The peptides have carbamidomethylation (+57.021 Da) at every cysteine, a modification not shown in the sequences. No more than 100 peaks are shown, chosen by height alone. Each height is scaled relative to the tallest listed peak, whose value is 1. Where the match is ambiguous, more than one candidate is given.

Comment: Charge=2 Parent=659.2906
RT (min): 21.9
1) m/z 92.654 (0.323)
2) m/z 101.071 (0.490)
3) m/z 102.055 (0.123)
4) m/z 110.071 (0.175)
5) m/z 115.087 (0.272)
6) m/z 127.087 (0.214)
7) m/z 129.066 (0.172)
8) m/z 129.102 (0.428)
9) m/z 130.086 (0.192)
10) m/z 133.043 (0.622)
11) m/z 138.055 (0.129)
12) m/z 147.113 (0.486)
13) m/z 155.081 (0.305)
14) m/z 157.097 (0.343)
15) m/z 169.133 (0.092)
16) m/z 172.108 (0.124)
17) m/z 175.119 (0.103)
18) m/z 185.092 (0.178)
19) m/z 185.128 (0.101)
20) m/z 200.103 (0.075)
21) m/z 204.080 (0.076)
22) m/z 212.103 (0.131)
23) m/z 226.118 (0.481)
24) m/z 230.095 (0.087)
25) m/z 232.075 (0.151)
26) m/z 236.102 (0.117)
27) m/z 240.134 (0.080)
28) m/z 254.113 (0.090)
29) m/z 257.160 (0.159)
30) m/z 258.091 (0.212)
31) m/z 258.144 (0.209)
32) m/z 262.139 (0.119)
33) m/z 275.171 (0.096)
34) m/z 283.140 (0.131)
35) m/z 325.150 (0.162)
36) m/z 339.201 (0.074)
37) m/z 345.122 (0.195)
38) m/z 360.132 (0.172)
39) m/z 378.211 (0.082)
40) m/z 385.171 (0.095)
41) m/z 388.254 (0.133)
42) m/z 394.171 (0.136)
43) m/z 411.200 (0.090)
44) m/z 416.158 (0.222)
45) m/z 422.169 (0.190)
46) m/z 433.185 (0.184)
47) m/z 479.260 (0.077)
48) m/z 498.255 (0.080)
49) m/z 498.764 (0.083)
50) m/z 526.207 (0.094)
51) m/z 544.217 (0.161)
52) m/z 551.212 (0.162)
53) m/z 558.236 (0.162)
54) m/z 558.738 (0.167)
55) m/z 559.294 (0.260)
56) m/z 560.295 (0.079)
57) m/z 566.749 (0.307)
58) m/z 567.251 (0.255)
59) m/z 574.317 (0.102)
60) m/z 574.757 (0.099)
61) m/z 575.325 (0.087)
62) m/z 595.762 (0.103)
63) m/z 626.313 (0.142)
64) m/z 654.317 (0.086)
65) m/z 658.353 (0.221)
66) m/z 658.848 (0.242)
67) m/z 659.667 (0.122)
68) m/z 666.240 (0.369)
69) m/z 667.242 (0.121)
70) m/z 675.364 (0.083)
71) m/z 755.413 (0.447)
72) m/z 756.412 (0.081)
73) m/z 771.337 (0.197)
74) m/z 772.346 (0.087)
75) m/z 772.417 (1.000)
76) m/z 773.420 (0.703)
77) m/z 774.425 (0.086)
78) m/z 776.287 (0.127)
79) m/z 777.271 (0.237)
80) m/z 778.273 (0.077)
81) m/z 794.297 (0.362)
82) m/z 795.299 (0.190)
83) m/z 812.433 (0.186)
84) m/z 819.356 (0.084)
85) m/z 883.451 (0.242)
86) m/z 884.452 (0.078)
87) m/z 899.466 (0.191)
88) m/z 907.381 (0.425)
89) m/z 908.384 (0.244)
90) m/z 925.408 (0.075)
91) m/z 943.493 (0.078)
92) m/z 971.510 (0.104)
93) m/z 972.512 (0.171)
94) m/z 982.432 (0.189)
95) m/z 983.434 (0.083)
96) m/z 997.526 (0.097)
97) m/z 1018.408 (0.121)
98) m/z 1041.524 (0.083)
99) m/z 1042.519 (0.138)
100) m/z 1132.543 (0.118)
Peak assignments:
147.113,y1
262.139,y2
422.169,y3
551.212,y4
666.240,y5
794.297,y6
907.381,y7
566.749,y9²⁺
129.066,b2
283.140,b4
411.200,b5
129.102,y1-H2O
130.086,y1-NH3
776.287,y6-H2O
777.271,y6-NH3
1018.408,y8-NH3
558.236,y9-NH3²⁺
394.171,b5-NH3
101.071,a2
212.103,GGP internal
339.201,PQL internal
102.055,immonium E
133.043,immonium C(cam)
558.738,y9-NH3²⁺ M+1
567.251,y9²⁺ M+1
667.242,y5 M+1
778.273,y6-NH3 M+1
795.299,y6 M+1
908.384,y7 M+1
ID: AGGPQLQDECDK
Confidence: 0.99
Mods: only the fixed ones; Formula: C52H84N16O22S; Bond coverage: 10 of 11; Protein match: Poly [ADP-ribose] polymerase (parp14rs1, A0A671W0L9); Location: 857-868; Organism: Sparus aurata; Measured neutral mass: 1316.567 Da; Order not fixed by the main ion series: A1-G2
Likely also present: SPCAQPTGELQK, 2+, precursor 658.32. Ions: b2 185.092, y2 275.171, b3 345.122, y3 388.254, b4 416.158, b5 544.217, y5 574.317, y6 675.364, y7 772.417, y9 971.510

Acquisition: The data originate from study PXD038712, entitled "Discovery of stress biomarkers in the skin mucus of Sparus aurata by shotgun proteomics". The sample was sourced from Sparus aurata. Sample details: material: skin mucus; treatment: hypoxia. Peptides were generated by digestion with trypsin. The instrument in this experiment was Q Exactive.